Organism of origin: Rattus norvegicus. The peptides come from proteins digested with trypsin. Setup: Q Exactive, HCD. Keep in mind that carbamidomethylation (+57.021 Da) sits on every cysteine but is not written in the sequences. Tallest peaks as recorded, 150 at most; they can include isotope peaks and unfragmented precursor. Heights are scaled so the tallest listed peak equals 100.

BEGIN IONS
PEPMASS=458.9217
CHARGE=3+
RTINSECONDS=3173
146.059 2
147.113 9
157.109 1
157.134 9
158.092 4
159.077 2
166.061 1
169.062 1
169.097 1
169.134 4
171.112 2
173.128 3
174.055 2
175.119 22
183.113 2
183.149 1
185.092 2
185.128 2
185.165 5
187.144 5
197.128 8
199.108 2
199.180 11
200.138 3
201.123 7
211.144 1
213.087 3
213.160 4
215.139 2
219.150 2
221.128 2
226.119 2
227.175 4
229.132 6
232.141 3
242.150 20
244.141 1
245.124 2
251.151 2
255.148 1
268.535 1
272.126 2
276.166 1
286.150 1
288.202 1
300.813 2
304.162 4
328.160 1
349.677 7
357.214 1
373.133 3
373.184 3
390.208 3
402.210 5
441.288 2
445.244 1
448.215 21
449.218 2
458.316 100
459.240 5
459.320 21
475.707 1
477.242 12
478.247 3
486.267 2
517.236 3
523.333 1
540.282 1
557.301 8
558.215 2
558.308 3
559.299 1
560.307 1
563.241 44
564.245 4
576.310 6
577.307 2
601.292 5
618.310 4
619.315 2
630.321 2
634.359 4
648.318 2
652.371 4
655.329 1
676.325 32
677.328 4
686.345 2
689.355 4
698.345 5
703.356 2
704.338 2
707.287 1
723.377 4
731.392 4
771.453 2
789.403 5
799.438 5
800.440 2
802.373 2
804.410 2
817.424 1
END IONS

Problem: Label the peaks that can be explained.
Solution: 175.119 = y1 +R, 276.166 = y2 +T, 390.208 = y3 +N, 477.242 = y4 +S, 576.310 = y5 +V, 723.377 = y6 +F, 199.108 = b2 +PT, 652.371 = b6, 799.438 = b7 +F, 157.109 = y1-18, 158.092 = y1-17, 373.184 = y3-17, 171.112 = a2, 771.453 = a7, 478.247 = y4 iso1, 800.440 = b7 iso1

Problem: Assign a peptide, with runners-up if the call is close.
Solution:
#1 PTRPVTFVSNTR (very high, 99%)